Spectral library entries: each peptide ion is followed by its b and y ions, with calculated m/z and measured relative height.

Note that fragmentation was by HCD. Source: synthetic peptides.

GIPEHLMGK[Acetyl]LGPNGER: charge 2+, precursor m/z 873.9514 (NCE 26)
<peaks>
175.1190 (0.06) y1
361.1830 (0.02) y3
534.2671 (0.06) b5
572.2787 (0.05) y5
629.3002 (0.17) y6
647.3511 (0.09) b6
675.8510 (0.21) y12^2
742.3842 (0.10) y7
778.3916 (0.04) b7
788.8987 (1.00) y14^2
835.4131 (0.05) b8
845.4407 (0.01) y15^2
912.4897 (0.03) y8
969.5112 (0.21) y9
1005.5186 (0.05) b9
1100.5518 (0.27) y10
1118.6027 (0.07) b10
1175.6241 (0.01) b11
1213.6357 (0.15) y11
1350.6947 (0.06) y12
1576.7900 (0.04) y14
</peaks>

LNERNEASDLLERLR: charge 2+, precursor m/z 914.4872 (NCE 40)
<peaks>
175.1190 (0.50) y1
228.1343 (0.27) b2
288.2030 (0.26) y2
357.1768 (0.08) b3
444.3041 (0.13) y3
513.2780 (0.21) b4
515.2334 (0.09) b9^2
573.3467 (0.02) y4
627.3209 (0.09) b5
658.3519 (0.10) y11^2
686.4308 (0.02) y5
736.4024 (0.06) y12^2
756.3635 (0.14) b6
770.8893 (0.22) b13^2
799.5148 (0.26) y6
800.9237 (0.02) y13^2
827.4314 (0.19) b14^2
1029.4596 (1.00) b9
1072.6110 (0.06) y9
1142.5437 (0.21) b10
1255.6277 (0.15) b11
1384.6703 (0.12) b12
</peaks>

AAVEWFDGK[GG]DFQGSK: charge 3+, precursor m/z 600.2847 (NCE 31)
<peaks>
143.0815 (0.70) b2
147.1128 (0.36) y1
234.1448 (0.12) y2
242.1499 (0.28) b3
291.1663 (0.55) y3
371.1925 (0.16) b4
419.2249 (0.20) y4
462.2327 (0.13) y7^2
490.7434 (0.19) y8^2
548.2569 (0.16) y9^2
566.2933 (0.30) y5
621.7911 (0.47) y10^2
681.3203 (0.58) y6
714.8307 (1.00) y11^2
779.3521 (0.34) y12^2
828.8863 (0.28) y13^2
864.4048 (0.09) y14^2
923.4581 (0.16) y7
980.4796 (0.60) y8
1095.5065 (0.62) y9
1242.5750 (0.47) y10
1428.6543 (0.07) y11
</peaks>

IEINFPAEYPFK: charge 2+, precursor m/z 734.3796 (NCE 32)
<peaks>
147.1128 (0.16) y1
243.1339 (0.96) b2
294.1812 (0.08) y2
356.2180 (0.09) b3
391.2340 (0.57) y3
426.2185 (0.05) y7^2
470.2609 (0.08) b4
499.7527 (0.04) y8^2
554.2973 (0.29) y4
617.3293 (0.07) b5
683.3399 (0.06) y5
754.3770 (0.08) y6
851.4298 (1.00) y7
998.4982 (0.26) y8
1112.5411 (0.30) y9
1225.6252 (0.19) y10
1354.6677 (0.04) y11
</peaks>

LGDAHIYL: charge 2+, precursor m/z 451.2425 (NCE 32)
<peaks>
132.1019 (0.20) y1
171.1128 (0.11) b2
247.6215 (0.04) b5^2
286.1397 (0.02) b3
295.1652 (0.11) y2
304.1635 (0.03) b6^2
357.1768 (0.03) b4
494.2358 (1.00) b5
545.3082 (0.06) y4
607.3198 (0.19) b6
616.3453 (0.07) y5
731.3723 (0.05) y6
770.3832 (0.07) b7
788.3937 (0.20) y7
</peaks>

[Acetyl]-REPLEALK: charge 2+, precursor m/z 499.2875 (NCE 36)
<peaks>
147.1128 (0.49) y1
199.1190 (0.08) b1
260.1969 (0.17) y2
269.6528 (0.03) b4^2
328.1616 (0.11) b2
331.2340 (0.11) y3
334.1741 (0.06) b5^2
335.7103 (0.02) y6^2
369.6927 (0.01) b6^2
425.2143 (0.08) b3
460.2766 (0.03) y4
538.2984 (0.26) b4
573.3607 (0.01) y5
667.3409 (1.00) b5
670.4134 (0.06) y6
738.3781 (0.88) b6
799.4560 (0.02) y7
851.4622 (0.25) b7
</peaks>

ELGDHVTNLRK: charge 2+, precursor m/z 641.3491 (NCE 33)
<peaks>
147.1128 (0.05) y1
243.1339 (0.08) b2
303.2139 (0.10) y2
415.1823 (0.05) b4
416.2980 (0.05) y3
434.2616 (0.79) y7^2
491.7751 (0.15) y8^2
520.2858 (0.62) y9^2
530.3409 (0.15) y4
552.2413 (0.23) b5
568.2964 (0.85) b10^2
576.8278 (0.41) y10^2
631.3886 (1.00) y5
651.3097 (0.18) b6
730.4570 (0.62) y6
752.3574 (0.03) b7
866.4003 (0.03) b8
867.5159 (0.33) y7
979.4843 (0.03) b9
982.5428 (0.05) y8
1039.5643 (0.28) y9
</peaks>

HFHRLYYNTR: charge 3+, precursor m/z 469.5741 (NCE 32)
<peaks>
175.1190 (0.09) y1
276.1666 (0.02) y2
277.1401 (0.03) y4^2
285.1346 (0.17) b2
289.6509 (0.03) b4^2
390.2096 (0.04) y3
427.7246 (0.02) b6^2
493.2643 (0.05) y7^2
509.2563 (0.02) b7^2
553.2729 (0.16) y4
561.7938 (0.67) y8^2
566.2778 (0.03) b8^2
635.3280 (1.00) y9^2
716.3362 (0.07) y5
829.4203 (0.08) y6
</peaks>

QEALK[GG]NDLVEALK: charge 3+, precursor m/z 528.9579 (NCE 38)
<peaks>
147.1128 (0.57) y1
258.1085 (0.15) b2
260.1969 (0.46) y2
280.1761 (0.02) y5^2
329.1456 (0.18) b3
331.2340 (0.56) y3
457.2223 (0.06) b7^2
460.2766 (0.80) y4
559.3450 (1.00) y5
572.3220 (0.04) y9^2
628.8641 (0.01) y10^2
672.4291 (0.35) y6
684.3675 (0.05) b5
787.4560 (0.22) y7
798.4105 (0.01) b6
901.4989 (0.22) y8
1143.6368 (0.02) y9
</peaks>

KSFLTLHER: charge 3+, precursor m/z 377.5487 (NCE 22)
<peaks>
175.1190 (0.07) y1
216.1343 (0.02) b2
221.1139 (0.23) y3^2
277.6559 (0.08) y4^2
304.1616 (0.16) y2
328.1797 (0.10) y5^2
363.2027 (0.04) b3
384.7218 (0.22) y6^2
414.2423 (0.02) b7^2
441.2205 (0.53) y3
458.2560 (0.21) y7^2
476.2867 (0.05) b4
478.7636 (0.01) b8^2
501.7720 (1.00) y8^2
554.3045 (0.21) y4
577.3344 (0.09) b5
655.3522 (0.34) y5
690.4185 (0.03) b6
768.4363 (0.18) y6
</peaks>

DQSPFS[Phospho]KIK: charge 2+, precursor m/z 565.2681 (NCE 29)
<peaks>
147.1128 (0.30) y1
244.0928 (1.00) b2
260.1969 (0.08) y2
331.1248 (0.38) b3
388.2918 (0.04) y3
400.2093 (0.05) y6^2
443.7253 (0.19) y7^2
799.4114 (0.44) y6
886.4434 (0.44) y7
983.4234 (0.07) b8
</peaks>